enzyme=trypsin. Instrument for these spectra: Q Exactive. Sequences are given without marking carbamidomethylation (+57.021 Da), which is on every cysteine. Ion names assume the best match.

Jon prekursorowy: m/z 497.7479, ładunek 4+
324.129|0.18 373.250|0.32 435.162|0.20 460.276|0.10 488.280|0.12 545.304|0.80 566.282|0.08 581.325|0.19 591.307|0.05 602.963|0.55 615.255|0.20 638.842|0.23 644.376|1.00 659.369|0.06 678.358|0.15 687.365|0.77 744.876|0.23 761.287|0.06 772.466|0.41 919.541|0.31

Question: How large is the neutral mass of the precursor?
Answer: 1986.962 Da, calculated as (m/z − 1.00728) × 4.

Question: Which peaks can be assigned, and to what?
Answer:
324.129,int AHD
373.250,y(3)
460.276,y(8)²⁺
488.280,y(4)
545.304,y(5)
566.282,y(15)³⁺
581.325,y(10)²⁺
615.255,b(5)
638.842,y(11)²⁺
644.376,y(6)
678.358,y(12)-H2O²⁺
687.365,y(12)²⁺
744.876,y(13)²⁺
772.466,y(7)
919.541,y(8)

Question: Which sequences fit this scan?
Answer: YQAHDPDNQFKVGDVVR
Match confidence: near certain, 99%

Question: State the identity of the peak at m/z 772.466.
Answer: The ion observed at m/z 772.466 is y(7). It represents the last 7 residues (KVGDVVR), charge 1+.

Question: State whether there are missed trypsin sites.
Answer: Yes: after K11 (1 in all).

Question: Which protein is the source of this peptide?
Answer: Small ribosomal subunit protein uS17c (RPS17, P16180), residues 89 to 105; it is shared, with other genes numbering 1.